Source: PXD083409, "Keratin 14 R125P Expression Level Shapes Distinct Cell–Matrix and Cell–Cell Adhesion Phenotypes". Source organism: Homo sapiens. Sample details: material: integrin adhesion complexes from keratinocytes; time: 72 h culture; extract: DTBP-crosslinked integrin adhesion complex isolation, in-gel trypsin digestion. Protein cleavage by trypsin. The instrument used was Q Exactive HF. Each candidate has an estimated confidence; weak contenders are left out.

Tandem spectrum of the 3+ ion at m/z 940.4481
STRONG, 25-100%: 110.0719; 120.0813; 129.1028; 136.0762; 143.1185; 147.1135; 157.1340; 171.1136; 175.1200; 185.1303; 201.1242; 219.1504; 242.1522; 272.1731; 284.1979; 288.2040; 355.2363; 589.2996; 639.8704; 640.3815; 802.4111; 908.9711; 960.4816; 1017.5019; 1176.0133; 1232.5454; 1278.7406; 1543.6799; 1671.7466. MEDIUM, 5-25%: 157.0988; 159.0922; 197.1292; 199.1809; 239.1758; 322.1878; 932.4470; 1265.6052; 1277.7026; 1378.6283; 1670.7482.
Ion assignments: 175.1200 y1, 288.2040 y2, 589.2996 y5, 802.4111 y7, 960.4816 y9, 1017.5019 y10, 171.1136 b2, 284.1979 b3, 355.2363 b4, 1671.7466 b16-H2O, 143.1185 a2, 129.1028 int. VG-CO, 157.0988 int. VG, 157.1340 int. LA-CO, 185.1303 int. LA, 242.1522 int. ALG, 110.0719 immonium H, 136.0762 immonium Y
Proposed sequence: GLLALGDYMNVQCHACIGGTNVGEDIR
Confidence in the match: 0.90
PTMs: none
Monoisotopic mass: 2818.3201 Da
Mass error: +0.9 ppm
From protein: Eukaryotic initiation factor 4A-III (EIF4A3, P38919)
Taxon: Homo sapiens